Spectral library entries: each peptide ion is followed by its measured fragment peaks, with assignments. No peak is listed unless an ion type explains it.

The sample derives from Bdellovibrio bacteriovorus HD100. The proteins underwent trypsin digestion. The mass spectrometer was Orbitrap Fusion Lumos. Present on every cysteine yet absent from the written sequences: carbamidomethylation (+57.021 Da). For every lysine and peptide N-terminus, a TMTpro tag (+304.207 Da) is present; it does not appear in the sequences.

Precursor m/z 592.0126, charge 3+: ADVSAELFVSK
120.080	29	F immonium
201.086	7	int. AE
233.164	3	int. LF-CO
261.158	4	int. LF
288.118	4	int. SAE
305.214	7	intact tag
376.251	3	b(1)
451.319	44	y(1)
491.276	15	b(2)
538.351	89	y(2)
562.350	5	a(3)
590.345	20	b(3)
637.419	37	y(3)
659.367	24	b(4)-H2O
677.377	27	b(4)
730.402	6	b(5)-H2O
748.414	33	b(5)
784.487	15	y(4)
849.462	8	a(6)
877.456	100	b(6)
962.544	3	a(7)
990.540	25	b(7)
1137.607	2	b(8)
Assignment confidence: confident